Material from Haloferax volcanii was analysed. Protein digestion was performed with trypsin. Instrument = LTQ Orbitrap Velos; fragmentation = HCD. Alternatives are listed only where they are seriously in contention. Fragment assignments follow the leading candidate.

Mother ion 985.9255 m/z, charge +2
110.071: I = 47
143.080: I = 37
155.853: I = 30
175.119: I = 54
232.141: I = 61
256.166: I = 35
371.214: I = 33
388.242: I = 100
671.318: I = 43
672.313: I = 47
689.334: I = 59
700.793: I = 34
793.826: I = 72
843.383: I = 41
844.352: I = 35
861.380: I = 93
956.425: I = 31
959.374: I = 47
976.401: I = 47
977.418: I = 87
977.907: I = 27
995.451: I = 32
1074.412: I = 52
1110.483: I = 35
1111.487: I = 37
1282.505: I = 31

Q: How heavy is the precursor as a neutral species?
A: 1969.836 Da, i.e. (m/z − 1.00728) × 2.

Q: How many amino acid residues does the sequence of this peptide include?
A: Its length is 19 residues.

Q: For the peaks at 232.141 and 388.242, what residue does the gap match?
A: A difference of 156.101 is observed; it matches arginine (R), residue mass 156.101.

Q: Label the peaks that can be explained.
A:
ion	m/z
y1	175.119
y2	232.141
y3	388.242
y6	689.334
y8	861.380
y9	976.401
y13^2	700.793
y15^2	793.826
b2	143.080
b3	256.166
b7	672.313
b10	995.451
b11	1110.483
b13	1282.505
y3-NH3	371.214
y6-H2O	671.318
y8-H2O	843.383
y8-NH3	844.352
y9-NH3	959.374
y10-NH3	1074.412
prec-NH3^2	977.418
imm H	110.071
b11 13C	1111.487

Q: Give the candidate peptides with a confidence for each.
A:
1. AALEGETAHDDGDEGDRGR - 0.99

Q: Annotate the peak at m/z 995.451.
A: What appears at m/z 995.451 is b10, namely the first 10 residues (AALEGETAHD), charge 1+.

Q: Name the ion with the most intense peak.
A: mz=388.242; ion=y3; description=the last 3 residues (RGR), charge 1+

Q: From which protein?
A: GTP-binding protein (JK351_06720, A0A8T5CPA8), residues 232 to 250.

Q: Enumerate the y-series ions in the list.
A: y1, y2, y3, y6, y8, y9, y13 and y15.